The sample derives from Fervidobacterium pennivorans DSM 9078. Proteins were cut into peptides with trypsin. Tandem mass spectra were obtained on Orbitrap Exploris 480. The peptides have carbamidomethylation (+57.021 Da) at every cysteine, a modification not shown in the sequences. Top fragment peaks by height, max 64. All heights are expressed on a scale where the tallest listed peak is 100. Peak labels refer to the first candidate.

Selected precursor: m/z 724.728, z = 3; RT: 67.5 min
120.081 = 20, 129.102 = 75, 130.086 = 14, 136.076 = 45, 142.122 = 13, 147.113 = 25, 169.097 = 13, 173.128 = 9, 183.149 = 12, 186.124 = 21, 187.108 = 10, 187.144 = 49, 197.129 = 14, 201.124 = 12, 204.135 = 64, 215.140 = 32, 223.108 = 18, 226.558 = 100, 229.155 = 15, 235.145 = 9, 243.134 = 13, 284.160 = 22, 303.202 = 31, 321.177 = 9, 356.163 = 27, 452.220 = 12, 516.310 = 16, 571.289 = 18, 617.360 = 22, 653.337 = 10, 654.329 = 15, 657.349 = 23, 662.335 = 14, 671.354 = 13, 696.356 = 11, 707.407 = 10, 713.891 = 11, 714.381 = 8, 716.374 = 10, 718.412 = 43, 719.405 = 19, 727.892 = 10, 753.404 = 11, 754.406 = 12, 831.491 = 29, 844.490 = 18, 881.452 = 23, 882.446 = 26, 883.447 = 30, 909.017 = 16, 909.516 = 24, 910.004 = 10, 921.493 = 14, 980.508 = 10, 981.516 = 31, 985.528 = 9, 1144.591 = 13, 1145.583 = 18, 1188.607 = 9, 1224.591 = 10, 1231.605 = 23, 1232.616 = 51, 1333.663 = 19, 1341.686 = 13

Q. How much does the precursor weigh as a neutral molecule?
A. 2171.162 Da, obtained as 3 × (m/z − 1.00728).

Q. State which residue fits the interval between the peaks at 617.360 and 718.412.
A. The gap is 101.052, which matches threonine (T), residue mass 101.048.

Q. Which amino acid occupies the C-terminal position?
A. Residue: lysine (K).

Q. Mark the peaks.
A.
- 147.113: y1 +K
- 204.135: y2 +G
- 303.202: y3 +V
- 516.310: y6 +GGV
- 617.360: y7 +T
- 718.412: y8 +T
- 831.491: y9 +I
- 844.490: y17++
- 909.017: y18++ +E
- 356.163: b3 +[Gln->pyro-Glu]-QMI
- 571.289: b10++
- 1341.686: b12 +TV
- 671.354: b12++
- 727.892: b13++ +I
- 129.102: y1-H2O
- 130.086: y1-NH3
- 186.124: y2-H2O
- 187.108: y2-NH3
- 1224.591: b11-H2O
- 662.335: b12-H2O++
- 909.516: y18++ M+1

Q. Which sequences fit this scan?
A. {"[Gln->pyro-Glu]-QMIESLKRGDTVITTGGVVGK": "99%"}

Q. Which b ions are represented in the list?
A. b3, b10, b12 and b13.